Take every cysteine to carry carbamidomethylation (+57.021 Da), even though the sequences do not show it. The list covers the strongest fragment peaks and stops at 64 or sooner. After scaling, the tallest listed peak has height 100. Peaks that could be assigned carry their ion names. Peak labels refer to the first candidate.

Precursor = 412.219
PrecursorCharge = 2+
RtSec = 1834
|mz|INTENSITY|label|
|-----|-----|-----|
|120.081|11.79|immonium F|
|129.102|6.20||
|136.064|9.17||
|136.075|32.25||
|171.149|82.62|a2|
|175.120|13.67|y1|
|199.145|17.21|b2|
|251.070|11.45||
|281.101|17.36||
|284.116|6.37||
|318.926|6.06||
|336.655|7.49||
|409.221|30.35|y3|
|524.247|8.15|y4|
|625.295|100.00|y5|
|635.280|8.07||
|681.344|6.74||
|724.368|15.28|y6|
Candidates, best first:
  VVTDSFR (0.99)
Mods: none
Bonds covered: 5 of 6
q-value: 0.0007
Protein match: Glucoamylase (glaA, P36914)
Location: 306-312
Protein's organism: Aspergillus oryzae
Residues whose order the peaks leave open: S5-F6

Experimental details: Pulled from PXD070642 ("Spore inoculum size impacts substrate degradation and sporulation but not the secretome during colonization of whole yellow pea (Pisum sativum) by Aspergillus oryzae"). Species in the dataset: Lathyrus oleraceus and Aspergillus oryzae RIB40. Recorded for this sample: material: aqueous extract of colonized pea; time: 7 days; medium: whole yellow pea (solid-state fermentation). The peptides come from proteins digested with trypsin. The peptides were measured on Orbitrap Exploris 480.